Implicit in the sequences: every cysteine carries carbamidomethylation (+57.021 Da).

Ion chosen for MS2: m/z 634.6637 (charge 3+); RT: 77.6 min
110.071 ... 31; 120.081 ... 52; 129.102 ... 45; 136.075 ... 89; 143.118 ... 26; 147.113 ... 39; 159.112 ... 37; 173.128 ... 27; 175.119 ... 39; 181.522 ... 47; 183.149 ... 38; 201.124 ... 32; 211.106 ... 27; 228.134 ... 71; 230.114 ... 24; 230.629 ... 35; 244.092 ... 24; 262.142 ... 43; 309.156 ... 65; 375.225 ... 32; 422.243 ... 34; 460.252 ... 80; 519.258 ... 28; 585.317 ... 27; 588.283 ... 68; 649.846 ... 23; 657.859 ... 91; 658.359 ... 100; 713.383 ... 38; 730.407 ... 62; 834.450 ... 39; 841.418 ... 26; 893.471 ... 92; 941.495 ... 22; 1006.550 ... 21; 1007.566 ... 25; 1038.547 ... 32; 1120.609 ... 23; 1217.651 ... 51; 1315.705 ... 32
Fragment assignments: y1 (147.113), y2 (262.142), y3 (375.225), y6 (730.407), y7 (893.471), y8 (1006.550), y9 (1120.609), y10 (1217.651), y11(2+) (657.859), b2 (228.134), b6 (588.283), y1-H2O (129.102), y5-NH3 (585.317), y6-NH3 (713.383), b2-NH3 (211.106), int SAA (230.114), int PPN (309.156), int NLYQ (519.258), Y immonium (136.075), y11(2+) 13C (658.359)
Peptide matches:
1. VQMSAAPPNLYQQVIDK [99%]
Modifications: none
Calculated mass: 1900.9717 Da
Precursor error: -1.3 ppm
Intensity explained: 60%
Protein match: Eukaryotic translation initiation factor 3 subunit E (TGME49_273520, A0A125YQR2)
Order not shown by the fragments: V1-Q2, M3-A6, Q12-V14

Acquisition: The sample was obtained from Toxoplasma gondii ME49. Recorded for this sample: strain: ME49; extract: in-gel tryptic digest. The peptides come from proteins digested with trypsin. Tandem mass spectra were obtained on Orbitrap Eclipse.